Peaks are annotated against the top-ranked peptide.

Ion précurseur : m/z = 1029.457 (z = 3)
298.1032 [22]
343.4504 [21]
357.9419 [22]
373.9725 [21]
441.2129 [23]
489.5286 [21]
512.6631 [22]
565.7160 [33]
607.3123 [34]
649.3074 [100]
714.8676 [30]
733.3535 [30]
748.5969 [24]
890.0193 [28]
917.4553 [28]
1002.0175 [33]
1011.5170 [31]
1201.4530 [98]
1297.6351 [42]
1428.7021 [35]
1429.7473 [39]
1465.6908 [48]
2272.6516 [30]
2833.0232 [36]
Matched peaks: {"441.2129": "int(PSQQ)", "565.7160": "b10^2", "607.3123": "y5", "649.3074": "y11^2", "733.3535": "y13^2", "1201.4530": "b11", "1465.6908": "y13"}
Matches:
1. NSMHVDMADEAYSIGPAPSQQSYLAM(+15.99)EK (possible)

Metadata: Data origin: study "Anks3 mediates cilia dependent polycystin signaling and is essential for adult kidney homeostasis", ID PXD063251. Organism: Mus musculus. Recorded for this sample: strain: Pkd1 flox/flox; Pax8rtTA; TetOCre; material: primary kidney cell culture; extract: anti-Anks3 immunoprecipitate, 75 kDa gel band. Proteins were digested with trypsin. Measurements were performed with Q Exactive Plus as the instrument.